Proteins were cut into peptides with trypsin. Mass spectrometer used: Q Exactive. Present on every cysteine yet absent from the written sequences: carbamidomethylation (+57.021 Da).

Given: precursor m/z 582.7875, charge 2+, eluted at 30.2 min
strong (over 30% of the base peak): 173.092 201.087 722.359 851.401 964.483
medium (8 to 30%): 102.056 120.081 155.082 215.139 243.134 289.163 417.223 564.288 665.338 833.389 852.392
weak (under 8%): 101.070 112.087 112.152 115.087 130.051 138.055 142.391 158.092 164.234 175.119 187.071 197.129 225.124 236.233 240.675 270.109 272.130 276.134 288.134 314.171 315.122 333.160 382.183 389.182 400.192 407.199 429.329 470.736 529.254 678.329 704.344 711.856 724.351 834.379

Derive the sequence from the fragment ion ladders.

At charge 2+, a precursor m/z of 582.7875 gives a neutral mass of 1163.560 Da.

y ladder, read from the C-terminal end, beginning with water plus a proton (19.018):
y1 175.119: +156.101 = R
y? 289.163: +114.044 = maybe N, or G + G
y? 417.223: +128.060 = Q
y? 564.288: +147.065 = F
y? 665.338: +101.050 = T
y? 722.359: +57.021 = G
y? 851.401: +129.042 = E
y? 964.483: +113.082 = L/I
How far from the last y ion to MH+? 200.08 = a gap that could be A + E

b series from the N-terminal end, starting value H+ (1.007):
b2 201.087: +200.080 = a gap that could be A + E
b3 314.171: +113.084 = L/I

From these steps alone: [200.080]LEGTFQ[114.044]R. Mass does not tell L from I, so L stands for either.

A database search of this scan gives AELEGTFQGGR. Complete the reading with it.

AE weighs 200.080, for the gap of 200.080.
GG weighs 114.043, for the gap of 114.044.
The peptide's calculated mass is 1163.557 Da.

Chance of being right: 99%
Fragment assignments:
101.07  immonium Q
102.06  immonium E
112.09  immonium R-NH3
120.08  immonium F
158.09  y1-NH3
173.09  a2
175.12  y1
187.07  EG internal
201.09  b2
215.14  EL-CO internal
225.12  EL-H2O internal
243.13  EL internal
276.13  FQ internal
289.16  y3
314.17  b3
400.19  y4-NH3
417.22  y4
564.29  y5
665.34  y6
704.34  y7-H2O
722.36  y7
833.39  y8-H2O
834.38  y8-NH3
851.40  y8
964.48  y9